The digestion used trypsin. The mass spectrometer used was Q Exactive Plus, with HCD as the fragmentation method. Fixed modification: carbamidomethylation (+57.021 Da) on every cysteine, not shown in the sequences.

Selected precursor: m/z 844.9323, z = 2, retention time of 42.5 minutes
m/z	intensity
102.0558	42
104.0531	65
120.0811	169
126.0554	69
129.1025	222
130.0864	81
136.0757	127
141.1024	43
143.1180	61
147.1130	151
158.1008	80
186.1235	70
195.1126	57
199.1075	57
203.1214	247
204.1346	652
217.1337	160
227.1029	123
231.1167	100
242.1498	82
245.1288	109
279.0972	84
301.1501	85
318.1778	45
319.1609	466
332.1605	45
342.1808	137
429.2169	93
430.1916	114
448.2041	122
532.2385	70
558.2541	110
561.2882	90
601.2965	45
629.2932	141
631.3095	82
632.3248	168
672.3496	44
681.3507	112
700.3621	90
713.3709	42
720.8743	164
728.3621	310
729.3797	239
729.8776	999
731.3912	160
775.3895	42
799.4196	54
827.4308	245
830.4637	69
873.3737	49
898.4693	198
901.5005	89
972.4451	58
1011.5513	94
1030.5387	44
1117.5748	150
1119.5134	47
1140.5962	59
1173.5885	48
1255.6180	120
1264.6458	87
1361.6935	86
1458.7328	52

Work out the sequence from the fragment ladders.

The 2+ precursor ion, m/z 844.9323, has neutral mass 1687.850 Da.

y ladder, starting at 19.018 for water plus a proton, read from the C-terminus:
y1 147.1130: +128.0952 = K
y2 204.1346: +57.0216 = G
y3 319.1609: +115.0263 = tentatively D
y4 448.2041: +129.0432 = E
y5 561.2882: +113.0841 = L/I
y6 632.3248: +71.0366 = A
y7 731.3912: +99.0664 = V
y8 830.4637: +99.0725 = V
y9 901.5005: +71.0368 = A
y10 1030.5387: +129.0382 = E
y11 1117.5748: +87.0361 = S
y12 1264.6458: +147.0710 = F
y13 1361.6935: +97.0477 = P
The last y ion falls 327.16 short of MH+, which corresponds to a gap that this step does not resolve

Result: (327.16 Da)PFSEAVVALE(115.0263 Da)GK, incomplete where a mass is shown. L stands for leucine or isoleucine, which have the same mass.

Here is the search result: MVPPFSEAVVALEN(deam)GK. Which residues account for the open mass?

327.16: MVP, 327.162 by calculation
115.0263: N(deam), 115.027 by calculation
Peptide mass: 1687.849 Da (calculated).

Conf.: 99%
Labelled peaks: 102.0558 imm(E); 104.0531 imm(M); 120.0811 imm(F); 129.1025 y1-H2O; 130.0864 y1-NH3; 147.1130 y1; 186.1235 y2-H2O; 195.1126 internal PP; 203.1214 a2; 204.1346 y2; 217.1337 internal PF-CO; 231.1167 b2; 245.1288 internal PF; 301.1501 y3-H2O; 319.1609 y3; 332.1605 internal PFS; 342.1808 internal PPF; 429.2169 internal PPFS; 430.1916 y4-H2O; 448.2041 y4; 532.2385 internal PFSEA; 558.2541 internal PPFSE; 561.2882 y5; 629.2932 internal PPFSEA; 631.3095 internal PFSEAV; 632.3248 y6; 672.3496 y13-H2O 2+; 681.3507 y13 2+; 720.8743 y14-H2O 2+; 729.8776 y14 2+; 731.3912 y7; 830.4637 y8; 901.5005 y9; 1030.5387 y10; 1117.5748 y11; 1264.6458 y12; 1361.6935 y13